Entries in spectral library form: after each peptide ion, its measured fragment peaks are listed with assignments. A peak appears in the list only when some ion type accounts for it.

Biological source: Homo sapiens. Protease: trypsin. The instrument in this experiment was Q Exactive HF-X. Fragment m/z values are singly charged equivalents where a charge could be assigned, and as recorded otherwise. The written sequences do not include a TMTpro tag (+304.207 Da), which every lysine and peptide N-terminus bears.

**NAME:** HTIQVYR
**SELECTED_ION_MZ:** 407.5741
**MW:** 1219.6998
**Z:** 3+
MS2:
(110.072 760) <Imm-H>
(112.087 81) <Imm-R-NH3>
(136.076 505) <Imm-Y>
(157.109 29) <y1-H2O>
(158.093 236) <y1-NH3>
(175.119 696) <y1>
(187.145 414) <TI-CO internal>
(200.140 198) <QV-CO internal>
(215.139 35) <TI internal>
(221.641 723) <b1++>
(228.135 84) <QV internal>
(235.144 83) <VY-CO internal>
(242.150 143) <IQ internal>
(263.141 50) <VY internal>
(305.214 285) <tag ion>
(319.701 35) <b3-H2O++>
(321.156 431) <y2-NH3>
(338.183 291) <y2>
(341.219 40) <IQV internal>
(343.198 51) <TIQ internal>
(383.731 31) <b4-H2O++>
(414.279 350) <a1>
(420.225 50) <y3-NH3>
(437.251 421) <y3>
(442.274 770) <b1>
(515.327 216) <a2>
(525.311 640) <b2-H2O>
(543.322 550) <b2>
(547.299 233) <y4-H2O>
(548.283 380) <y4-NH3>
(565.310 999) <y4>
(628.410 59) <a3>
(656.407 29) <b3>
(678.395 380) <y5>
(779.443 274) <y6>
Est. probability: 0.99